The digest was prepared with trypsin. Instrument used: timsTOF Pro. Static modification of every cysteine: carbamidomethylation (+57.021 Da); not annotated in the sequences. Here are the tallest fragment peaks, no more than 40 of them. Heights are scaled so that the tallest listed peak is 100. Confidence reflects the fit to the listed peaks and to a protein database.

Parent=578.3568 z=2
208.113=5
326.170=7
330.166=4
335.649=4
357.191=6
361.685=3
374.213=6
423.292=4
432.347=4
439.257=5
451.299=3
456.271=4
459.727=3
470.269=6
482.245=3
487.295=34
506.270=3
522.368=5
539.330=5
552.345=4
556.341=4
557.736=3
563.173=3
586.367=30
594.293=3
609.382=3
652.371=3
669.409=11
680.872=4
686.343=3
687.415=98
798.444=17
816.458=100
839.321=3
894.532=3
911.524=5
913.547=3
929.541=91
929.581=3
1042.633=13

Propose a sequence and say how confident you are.
ILIETVLAQR, firm, 99%

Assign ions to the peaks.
[(374.21, "y3+"), (487.30, "y4+"), (586.37, "y5+"), (687.42, "y6+"), (816.46, "y7+"), (929.54, "y8+"), (1042.63, "y9+"), (669.41, "b6+"), (357.19, "y3-NH3+"), (470.27, "y4-NH3+"), (798.44, "y7-H2O+"), (911.52, "y8-H2O+"), (456.27, "y8-H2O++"), (451.30, "b4-H2O+"), (552.35, "b5-H2O+"), (330.17, "internal ETV")]

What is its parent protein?
DNA-directed RNA polymerase II subunit rpb4 (rpb4, O74825), residues 32 to 41.